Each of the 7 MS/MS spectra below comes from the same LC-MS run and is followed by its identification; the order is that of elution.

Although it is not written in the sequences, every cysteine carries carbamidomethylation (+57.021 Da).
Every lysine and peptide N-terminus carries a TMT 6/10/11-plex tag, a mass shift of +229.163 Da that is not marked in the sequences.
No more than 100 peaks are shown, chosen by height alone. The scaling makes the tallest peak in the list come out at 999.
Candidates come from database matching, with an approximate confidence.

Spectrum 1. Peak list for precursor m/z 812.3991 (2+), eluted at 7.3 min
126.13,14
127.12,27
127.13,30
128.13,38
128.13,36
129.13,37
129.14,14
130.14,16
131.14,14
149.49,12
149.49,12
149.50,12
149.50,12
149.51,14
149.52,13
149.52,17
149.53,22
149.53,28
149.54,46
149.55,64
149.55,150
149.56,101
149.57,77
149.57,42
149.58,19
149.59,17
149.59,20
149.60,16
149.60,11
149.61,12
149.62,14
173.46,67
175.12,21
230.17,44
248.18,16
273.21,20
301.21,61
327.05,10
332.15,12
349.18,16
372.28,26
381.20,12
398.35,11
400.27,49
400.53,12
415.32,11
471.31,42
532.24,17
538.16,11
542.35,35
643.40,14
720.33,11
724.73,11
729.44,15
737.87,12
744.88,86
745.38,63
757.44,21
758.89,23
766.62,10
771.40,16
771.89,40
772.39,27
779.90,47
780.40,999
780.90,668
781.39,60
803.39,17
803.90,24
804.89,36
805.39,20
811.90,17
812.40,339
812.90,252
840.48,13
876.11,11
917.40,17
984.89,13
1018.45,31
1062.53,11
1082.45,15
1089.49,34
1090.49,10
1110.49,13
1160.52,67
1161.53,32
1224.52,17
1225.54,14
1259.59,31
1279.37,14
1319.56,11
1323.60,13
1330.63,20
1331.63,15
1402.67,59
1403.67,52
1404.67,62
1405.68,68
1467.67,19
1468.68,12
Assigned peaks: 175.12 (y(1)); 349.18 (y(3)); 720.33 (y(6)); 1082.45 (y(9)); 1224.52 (y(11)); 1323.60 (y(12)); 301.21 (b(1)); 400.27 (b(2)); 471.31 (b(3)); 542.35 (b(4)); 643.40 (b(5)); 757.44 (b(6)); 332.15 (y(3)-NH3); 917.40 (y(8)-CH4SO); 1018.45 (y(9)-CH4SO); 1089.49 (y(10)-CH4SO); 1160.52 (y(11)-CH4SO); 1259.59 (y(12)-CH4SO); 273.21 (a(1)); 372.28 (a(2)); 729.44 (a(6)); 780.40 (prec-CH4SO²⁺); 803.39 (prec-H2O²⁺); 812.40 (prec²⁺); 230.17 (whole tag); 126.13 (reporter); 127.12 (reporter); 127.13 (reporter); 128.13 (reporter); 128.13 (reporter); 129.13 (reporter); 129.14 (reporter); 130.14 (reporter); 131.14 (reporter); 780.90 (prec-CH4SO²⁺ isotope); 803.90 (prec-H2O²⁺ isotope); 812.90 (prec²⁺ isotope); 1090.49 (y(10)-CH4SO isotope); 1161.53 (y(11)-CH4SO isotope)
Candidate: AVAATNM(ox)NQESSR [90%]
Elemental formula: C61[13C]4H111N20[15N]O25S | Calculated mass: 1622.7885 Da | Error: -3.0 ppm | Matched intensity: 64% | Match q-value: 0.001

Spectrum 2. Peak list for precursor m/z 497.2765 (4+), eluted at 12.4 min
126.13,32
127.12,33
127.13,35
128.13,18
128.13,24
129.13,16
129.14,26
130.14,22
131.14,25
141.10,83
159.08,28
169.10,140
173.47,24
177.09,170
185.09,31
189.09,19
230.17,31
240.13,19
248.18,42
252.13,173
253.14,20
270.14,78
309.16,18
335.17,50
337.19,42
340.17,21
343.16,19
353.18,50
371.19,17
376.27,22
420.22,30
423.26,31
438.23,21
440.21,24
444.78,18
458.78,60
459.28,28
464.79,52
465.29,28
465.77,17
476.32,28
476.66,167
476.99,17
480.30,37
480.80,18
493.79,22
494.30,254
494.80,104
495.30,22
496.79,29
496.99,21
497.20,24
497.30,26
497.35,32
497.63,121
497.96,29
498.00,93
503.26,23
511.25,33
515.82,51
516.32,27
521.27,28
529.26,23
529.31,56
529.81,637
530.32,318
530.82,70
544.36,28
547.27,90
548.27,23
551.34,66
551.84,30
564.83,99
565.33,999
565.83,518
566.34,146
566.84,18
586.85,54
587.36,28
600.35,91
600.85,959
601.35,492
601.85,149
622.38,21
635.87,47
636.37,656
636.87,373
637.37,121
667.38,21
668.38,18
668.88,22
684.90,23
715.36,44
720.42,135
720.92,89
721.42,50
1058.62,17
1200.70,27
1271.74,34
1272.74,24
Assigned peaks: 177.09 (y(2)); 547.27 (y(6)); 715.36 (y(8)); 423.26 (b(3)²⁺); 458.78 (b(4)²⁺); 494.30 (b(5)²⁺); 1058.62 (b(6)); 529.81 (b(6)²⁺); 565.33 (b(7)²⁺); 1200.70 (b(8)); 600.85 (b(8)²⁺); 1271.74 (b(9)); 636.37 (b(9)²⁺); 684.90 (b(10)²⁺); 720.42 (b(11)²⁺); 159.08 (y(2)-H2O); 529.26 (y(6)-H2O); 141.10 (int AP-CO); 169.10 (int AP); 189.09 (int TS); 240.13 (int AAP); 252.13 (int PAT-H2O); 270.14 (int PAT); 337.19 (int APAP); 343.16 (int EAAA); 371.19 (int PATT); 438.23 (int PAPAT); 230.17 (whole tag); 126.13 (reporter); 127.12 (reporter); 127.13 (reporter); 128.13 (reporter); 128.13 (reporter); 129.13 (reporter); 129.14 (reporter); 130.14 (reporter); 131.14 (reporter); 253.14 (int PAT-H2O isotope); 459.28 (b(4)²⁺ isotope); 494.80 (b(5)²⁺ isotope); 495.30 (b(5)²⁺ 2nd isotope); 530.32 (b(6)²⁺ isotope); 530.82 (b(6)²⁺ 2nd isotope); 548.27 (y(6) isotope); 565.83 (b(7)²⁺ isotope); 566.34 (b(7)²⁺ 2nd isotope); 566.84 (b(7)²⁺ 3rd isotope); 601.35 (b(8)²⁺ isotope); 601.85 (b(8)²⁺ 2nd isotope); 636.87 (b(9)²⁺ isotope); 637.37 (b(9)²⁺ 2nd isotope); 720.92 (b(11)²⁺ isotope); 721.42 (b(11)²⁺ 2nd isotope); 1272.74 (b(9) isotope)
Candidate: KEEAAAAAAPAPATTSA [99%]
Elemental formula: C80[13C]8H146N20[15N]2O29 | Calculated mass: 1985.0835 Da | Error: -3.3 ppm | Matched intensity: 81% | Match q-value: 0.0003

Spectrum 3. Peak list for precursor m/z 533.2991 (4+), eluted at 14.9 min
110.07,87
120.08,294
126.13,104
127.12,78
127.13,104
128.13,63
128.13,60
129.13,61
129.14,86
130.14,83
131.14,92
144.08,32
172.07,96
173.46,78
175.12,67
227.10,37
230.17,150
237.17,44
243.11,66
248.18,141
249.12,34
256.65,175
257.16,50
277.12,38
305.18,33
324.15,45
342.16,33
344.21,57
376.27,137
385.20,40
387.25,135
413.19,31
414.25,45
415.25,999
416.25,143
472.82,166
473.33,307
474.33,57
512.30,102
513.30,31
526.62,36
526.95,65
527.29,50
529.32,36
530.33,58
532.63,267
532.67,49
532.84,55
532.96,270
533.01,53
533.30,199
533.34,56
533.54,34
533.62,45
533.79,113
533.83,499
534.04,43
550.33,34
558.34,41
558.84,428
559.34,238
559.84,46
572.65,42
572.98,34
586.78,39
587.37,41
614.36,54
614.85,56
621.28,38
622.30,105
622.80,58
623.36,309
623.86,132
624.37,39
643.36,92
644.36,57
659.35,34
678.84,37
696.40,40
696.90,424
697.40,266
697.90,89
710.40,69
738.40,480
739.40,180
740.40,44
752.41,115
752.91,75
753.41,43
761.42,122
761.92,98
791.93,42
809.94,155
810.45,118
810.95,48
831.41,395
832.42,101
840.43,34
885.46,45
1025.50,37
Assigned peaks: 376.27 (y(1)); 473.33 (y(2)); 237.17 (y(2)²⁺); 587.37 (y(3)); 472.82 (y(4)²⁺); 530.33 (y(5)²⁺); 558.84 (y(6)²⁺); 623.36 (y(7)²⁺); 696.90 (y(8)²⁺); 761.42 (y(9)²⁺); 809.94 (y(10)²⁺); 572.65 (y(11)³⁺); 344.21 (b(2)); 415.25 (b(3)); 512.30 (b(4)); 738.40 (b(6)); 885.46 (b(7)); 550.33 (y(6)-NH3²⁺); 614.36 (y(7)-H2O²⁺); 614.85 (y(7)-NH3²⁺); 752.41 (y(9)-H2O²⁺); 387.25 (a(3)); 710.40 (a(6)); 533.30 (prec⁴⁺); 227.10 (int PE); 249.12 (int EF-CO); 277.12 (int EF); 324.15 (int PPE); 644.36 (int GDKN); 659.35 (int EGDK); 120.08 (imm F); 230.17 (whole tag); 126.13 (reporter); 127.12 (reporter); 127.13 (reporter); 128.13 (reporter); 128.13 (reporter); 129.13 (reporter); 129.14 (reporter); 130.14 (reporter); 131.14 (reporter); 416.25 (b(3) isotope); 474.33 (y(2) isotope); 513.30 (b(4) isotope); 559.34 (y(6)²⁺ isotope); 559.84 (y(6)²⁺ 2nd isotope); 572.98 (y(11)³⁺ isotope); 623.86 (y(7)²⁺ isotope); 624.37 (y(7)²⁺ 2nd isotope); 697.40 (y(8)²⁺ isotope); 697.90 (y(8)²⁺ 2nd isotope); 739.40 (b(6) isotope); 740.40 (b(6) 2nd isotope); 752.91 (y(9)-H2O²⁺ isotope); 753.41 (y(9)-H2O²⁺ 2nd isotope); 761.92 (y(9)²⁺ isotope); 810.45 (y(10)²⁺ isotope); 810.95 (y(10)²⁺ 2nd isotope)
Candidate: GGAPPEFEGDKNPK [99%]
Elemental formula: C87[13C]12H155N20[15N]3O28 | Calculated mass: 2129.1726 Da | Error: -2.5 ppm | Matched intensity: 67% | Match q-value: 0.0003

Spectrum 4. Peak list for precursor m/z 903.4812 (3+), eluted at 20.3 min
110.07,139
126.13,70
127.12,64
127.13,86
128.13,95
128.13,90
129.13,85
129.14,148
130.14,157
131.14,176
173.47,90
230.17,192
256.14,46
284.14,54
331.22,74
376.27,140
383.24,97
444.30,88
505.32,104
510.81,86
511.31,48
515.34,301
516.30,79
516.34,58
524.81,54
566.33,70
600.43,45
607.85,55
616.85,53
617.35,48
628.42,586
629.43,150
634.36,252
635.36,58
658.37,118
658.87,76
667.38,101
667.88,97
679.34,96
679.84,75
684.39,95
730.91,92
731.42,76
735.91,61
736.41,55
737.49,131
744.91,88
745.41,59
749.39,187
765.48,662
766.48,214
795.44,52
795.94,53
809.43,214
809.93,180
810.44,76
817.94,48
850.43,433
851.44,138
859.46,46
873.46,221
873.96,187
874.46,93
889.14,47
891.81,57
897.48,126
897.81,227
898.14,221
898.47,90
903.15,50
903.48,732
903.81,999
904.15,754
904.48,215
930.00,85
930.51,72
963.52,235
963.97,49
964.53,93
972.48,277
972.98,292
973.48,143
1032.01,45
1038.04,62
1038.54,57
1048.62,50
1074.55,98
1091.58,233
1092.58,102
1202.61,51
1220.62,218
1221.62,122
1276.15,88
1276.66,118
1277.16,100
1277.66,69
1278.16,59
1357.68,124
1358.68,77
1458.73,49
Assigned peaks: 376.27 (y(1)); 505.32 (y(2)); 634.36 (y(3)); 749.39 (y(4)); 850.43 (y(5)); 963.52 (y(6)); 1091.58 (y(7)); 1220.62 (y(8)); 1357.68 (y(9)); 679.34 (y(9)²⁺); 1458.73 (y(10)); 972.48 (y(14)²⁺); 331.22 (b(1)); 444.30 (b(2)); 515.34 (b(3)); 628.42 (b(4)); 765.48 (b(5)); 383.24 (b(5)²⁺); 1048.62 (b(7)); 524.81 (b(7)²⁺); 744.91 (b(11)²⁺); 809.43 (b(12)²⁺); 873.46 (b(13)²⁺); 930.00 (b(14)²⁺); 1038.04 (b(16)²⁺); 1074.55 (y(7)-NH3); 1202.61 (y(8)-H2O); 963.97 (y(14)-NH3²⁺); 1032.01 (y(15)-H2O²⁺); 566.33 (b(8)-H2O²⁺); 616.85 (b(9)-H2O²⁺); 667.38 (b(10)-H2O²⁺); 735.91 (b(11)-H2O²⁺); 600.43 (a(4)); 737.49 (a(5)); 897.48 (prec-H2O³⁺); 897.81 (prec-NH3³⁺); 903.48 (prec³⁺); 256.14 (int PW-CO); 284.14 (int PW); 110.07 (imm H); 230.17 (whole tag); 126.13 (reporter); 127.12 (reporter); 127.13 (reporter); 128.13 (reporter); 128.13 (reporter); 129.13 (reporter); 129.14 (reporter); 130.14 (reporter); 131.14 (reporter); 516.34 (b(3) isotope); 617.35 (b(9)-H2O²⁺ isotope); 629.43 (b(4) isotope); 635.36 (y(3) isotope); 667.88 (b(10)-H2O²⁺ isotope); 679.84 (y(9)²⁺ isotope); 736.41 (b(11)-H2O²⁺ isotope); 745.41 (b(11)²⁺ isotope); 766.48 (b(5) isotope); 809.93 (b(12)²⁺ isotope); 810.44 (b(12)²⁺ 2nd isotope); 851.44 (y(5) isotope); 873.96 (b(13)²⁺ isotope); 874.46 (b(13)²⁺ 2nd isotope); 898.14 (prec-NH3³⁺ isotope); 898.47 (prec-NH3³⁺ 2nd isotope); 903.81 (prec³⁺ isotope); 904.15 (prec³⁺ 2nd isotope); 904.48 (prec³⁺ 3rd isotope); 930.51 (b(14)²⁺ isotope); 964.53 (y(6) isotope); 972.98 (y(14)²⁺ isotope); 973.48 (y(14)²⁺ 2nd isotope); 1038.54 (b(16)²⁺ isotope); 1092.58 (y(7) isotope); 1221.62 (y(8) isotope); 1358.68 (y(9) isotope)
Candidate: TLAIHPWTTTHEQLTDEEK [99%]
Elemental formula: C115[13C]8H192N28[15N]2O38 | Calculated mass: 2707.4223 Da | Error: -0.2 ppm | Matched intensity: 89% | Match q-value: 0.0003

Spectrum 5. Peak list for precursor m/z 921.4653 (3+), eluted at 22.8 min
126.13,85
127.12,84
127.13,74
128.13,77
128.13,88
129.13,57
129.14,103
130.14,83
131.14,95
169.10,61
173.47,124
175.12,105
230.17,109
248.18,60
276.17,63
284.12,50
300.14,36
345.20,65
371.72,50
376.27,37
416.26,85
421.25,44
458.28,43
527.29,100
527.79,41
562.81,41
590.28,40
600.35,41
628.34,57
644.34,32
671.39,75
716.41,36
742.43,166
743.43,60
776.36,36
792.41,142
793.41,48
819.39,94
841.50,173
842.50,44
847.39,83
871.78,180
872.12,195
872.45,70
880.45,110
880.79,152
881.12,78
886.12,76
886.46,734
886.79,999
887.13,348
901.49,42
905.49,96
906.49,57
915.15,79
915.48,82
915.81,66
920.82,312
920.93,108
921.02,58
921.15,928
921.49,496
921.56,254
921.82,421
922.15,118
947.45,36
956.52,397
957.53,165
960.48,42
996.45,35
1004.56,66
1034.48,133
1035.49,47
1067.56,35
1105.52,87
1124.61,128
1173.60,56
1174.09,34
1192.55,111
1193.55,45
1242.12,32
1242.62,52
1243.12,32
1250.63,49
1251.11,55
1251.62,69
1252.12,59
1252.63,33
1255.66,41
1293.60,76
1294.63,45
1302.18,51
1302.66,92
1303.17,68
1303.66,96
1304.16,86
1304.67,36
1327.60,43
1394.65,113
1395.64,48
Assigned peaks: 175.12 (y(1)); 276.17 (y(2)); 819.39 (y(7)); 947.45 (y(8)); 1034.48 (y(9)); 1105.52 (y(10)); 1192.55 (y(11)); 1293.60 (y(12)); 1394.65 (y(13)); 600.35 (b(4)); 671.39 (b(5)); 742.43 (b(6)); 841.50 (b(7)); 956.52 (b(8)); 1124.61 (b(10)); 1255.66 (b(11)); 284.12 (int DPA); 300.14 (int PAM); 230.17 (whole tag); 126.13 (reporter); 127.12 (reporter); 127.13 (reporter); 128.13 (reporter); 128.13 (reporter); 129.13 (reporter); 129.14 (reporter); 130.14 (reporter); 131.14 (reporter); 743.43 (b(6) isotope); 842.50 (b(7) isotope); 957.53 (b(8) isotope); 1035.49 (y(9) isotope); 1193.55 (y(11) isotope); 1395.64 (y(13) isotope)
Candidate: AAVEAAVDPAMITTSASQSQQAETR [99%]
Elemental formula: C111[13C]4H193N32[15N]O43S | Calculated mass: 2761.3755 Da | Error: -0.5 ppm | Matched intensity: 27% | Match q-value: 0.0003

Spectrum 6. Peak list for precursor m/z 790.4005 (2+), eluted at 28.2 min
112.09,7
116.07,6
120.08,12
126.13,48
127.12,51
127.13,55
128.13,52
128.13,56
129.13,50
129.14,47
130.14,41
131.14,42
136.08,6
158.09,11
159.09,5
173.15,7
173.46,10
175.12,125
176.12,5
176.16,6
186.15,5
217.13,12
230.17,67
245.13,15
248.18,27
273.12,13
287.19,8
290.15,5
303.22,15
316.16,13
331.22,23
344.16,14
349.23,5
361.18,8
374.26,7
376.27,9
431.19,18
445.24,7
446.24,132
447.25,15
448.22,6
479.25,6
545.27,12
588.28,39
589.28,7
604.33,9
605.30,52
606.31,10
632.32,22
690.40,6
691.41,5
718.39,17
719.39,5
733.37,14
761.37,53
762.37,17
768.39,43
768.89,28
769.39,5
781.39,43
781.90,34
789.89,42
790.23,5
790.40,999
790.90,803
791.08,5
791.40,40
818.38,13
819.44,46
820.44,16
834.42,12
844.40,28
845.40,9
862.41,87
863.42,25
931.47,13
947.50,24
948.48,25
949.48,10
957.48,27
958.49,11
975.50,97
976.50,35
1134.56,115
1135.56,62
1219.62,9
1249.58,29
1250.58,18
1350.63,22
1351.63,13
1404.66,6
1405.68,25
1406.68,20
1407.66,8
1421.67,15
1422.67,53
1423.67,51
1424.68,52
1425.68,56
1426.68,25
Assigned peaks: 175.12 (y(1)); 290.15 (y(2)); 361.18 (y(3)); 605.30 (y(5)); 718.39 (y(6)); 819.44 (y(7)); 948.48 (y(8)); 1134.56 (y(9)); 1249.58 (y(10)); 331.22 (b(1)); 446.24 (b(2)); 632.32 (b(3)); 761.37 (b(4)); 862.41 (b(5)); 975.50 (b(6)); 1219.62 (b(8)); 1405.68 (b(10)); 158.09 (y(1)-NH3); 273.12 (y(2)-NH3); 344.16 (y(3)-NH3); 588.28 (y(5)-NH3); 844.40 (b(5)-H2O); 957.48 (b(6)-H2O); 303.22 (a(1)); 604.33 (a(3)); 733.37 (a(4)); 834.42 (a(5)); 947.50 (a(6)); 781.39 (prec-H2O²⁺); 790.40 (prec²⁺); 217.13 (int PF-CO); 245.13 (int PF); 316.16 (int PFA); 431.19 (int PFAD); 112.09 (imm R-NH3); 120.08 (imm F); 159.09 (imm W); 230.17 (whole tag); 126.13 (reporter); 127.12 (reporter); 127.13 (reporter); 128.13 (reporter); 128.13 (reporter); 129.13 (reporter); 129.14 (reporter); 130.14 (reporter); 131.14 (reporter); 176.12 (y(1) isotope); 447.25 (b(2) isotope); 589.28 (y(5)-NH3 isotope); 606.31 (y(5) isotope); 719.39 (y(6) isotope); 762.37 (b(4) isotope); 781.90 (prec-H2O²⁺ isotope); 790.90 (prec²⁺ isotope); 791.40 (prec²⁺ 2nd isotope); 820.44 (y(7) isotope); 845.40 (b(5)-H2O isotope); 863.42 (b(5) isotope); 949.48 (y(8) isotope); 958.49 (b(6)-H2O isotope); 976.50 (b(6) isotope); 1135.56 (y(9) isotope); 1250.58 (y(10) isotope); 1406.68 (b(10) isotope)
Candidate: TDWETLPFADR [99%]
Elemental formula: C69[13C]4H107N16[15N]O22 | Calculated mass: 1578.7881 Da | Error: -1.1 ppm | Matched intensity: 87% | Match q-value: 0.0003

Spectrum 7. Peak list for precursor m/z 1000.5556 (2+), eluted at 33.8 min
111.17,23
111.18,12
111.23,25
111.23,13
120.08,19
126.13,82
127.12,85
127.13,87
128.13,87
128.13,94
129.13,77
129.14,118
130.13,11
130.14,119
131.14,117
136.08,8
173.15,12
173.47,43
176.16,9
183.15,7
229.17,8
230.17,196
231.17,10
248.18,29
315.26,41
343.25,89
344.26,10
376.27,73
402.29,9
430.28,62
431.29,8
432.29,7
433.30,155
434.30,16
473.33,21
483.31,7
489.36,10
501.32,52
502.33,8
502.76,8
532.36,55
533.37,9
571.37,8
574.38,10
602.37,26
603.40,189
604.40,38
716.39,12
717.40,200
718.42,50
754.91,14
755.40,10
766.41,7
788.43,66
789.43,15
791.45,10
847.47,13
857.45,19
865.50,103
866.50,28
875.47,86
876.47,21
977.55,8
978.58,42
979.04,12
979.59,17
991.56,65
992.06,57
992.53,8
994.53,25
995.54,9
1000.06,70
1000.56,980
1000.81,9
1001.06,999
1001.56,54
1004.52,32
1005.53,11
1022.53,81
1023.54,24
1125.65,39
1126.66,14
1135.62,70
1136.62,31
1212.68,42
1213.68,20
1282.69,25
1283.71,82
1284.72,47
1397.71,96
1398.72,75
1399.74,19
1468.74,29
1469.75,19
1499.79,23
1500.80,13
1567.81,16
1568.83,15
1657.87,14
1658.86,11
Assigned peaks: 376.27 (y(1)); 433.30 (y(2)); 532.36 (y(3)); 603.40 (y(4)); 865.50 (y(6)); 978.58 (y(7)); 1125.65 (y(8)); 1212.68 (y(9)); 1283.71 (y(10)); 1499.79 (y(12)); 1657.87 (y(14)); 343.25 (b(1)); 430.28 (b(2)); 501.32 (b(3)); 602.37 (b(4)); 717.40 (b(5)); 788.43 (b(6)); 875.47 (b(7)); 1022.53 (b(8)); 1135.62 (b(9)); 1282.69 (b(10)); 1397.71 (b(11)); 1468.74 (b(12)); 1567.81 (b(13)); 483.31 (b(3)-H2O); 857.45 (b(7)-H2O); 1004.52 (b(8)-H2O); 315.26 (a(1)); 402.29 (a(2)); 473.33 (a(3)); 574.38 (a(4)); 847.47 (a(7)); 994.53 (a(8)); 991.56 (prec-H2O²⁺); 1000.56 (prec²⁺); 120.08 (imm F); 230.17 (whole tag); 126.13 (reporter); 127.12 (reporter); 127.13 (reporter); 128.13 (reporter); 128.13 (reporter); 129.13 (reporter); 129.14 (reporter); 130.13 (reporter); 130.14 (reporter); 131.14 (reporter); 231.17 (whole tag isotope); 344.26 (b(1) isotope); 431.29 (b(2) isotope); 434.30 (y(2) isotope); 502.33 (b(3) isotope); 533.37 (y(3) isotope); 604.40 (y(4) isotope); 789.43 (b(6) isotope); 866.50 (y(6) isotope); 876.47 (b(7) isotope); 979.59 (y(7) isotope); 992.06 (prec-H2O²⁺ isotope); 995.54 (a(8) isotope); 1001.06 (prec²⁺ isotope); 1001.56 (prec²⁺ 2nd isotope); 1005.53 (b(8)-H2O isotope); 1023.54 (b(8) isotope); 1126.66 (y(8) isotope); 1136.62 (b(9) isotope); 1213.68 (y(9) isotope); 1284.72 (y(10) isotope); 1398.72 (b(11) isotope); 1469.75 (b(12) isotope); 1500.80 (y(12) isotope); 1568.83 (b(13) isotope); 1658.86 (y(14) isotope)
Candidate: LSATDASFIFDAVGK [99%]
Elemental formula: C86[13C]8H148N18[15N]2O27 | Calculated mass: 1999.1032 Da | Error: -3.3 ppm | Matched intensity: 93% | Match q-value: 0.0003

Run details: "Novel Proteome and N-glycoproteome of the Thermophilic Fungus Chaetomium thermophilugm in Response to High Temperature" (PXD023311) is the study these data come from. The sample was sourced from Thermochaetoides thermophila. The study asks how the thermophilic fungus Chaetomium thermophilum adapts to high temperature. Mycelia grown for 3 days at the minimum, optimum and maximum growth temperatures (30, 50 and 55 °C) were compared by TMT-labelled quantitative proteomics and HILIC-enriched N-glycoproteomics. Sample conditions: strain: CGMCC 3.17990; material: mycelium; medium: CCM medium; time: 3 days growth; temperature: 30, 50 and 55 °C mixed in one TMT set; fraction: 12. Protease: trypsin. Mass spectrometer: Q Exactive Plus. Fragmentation method: HCD.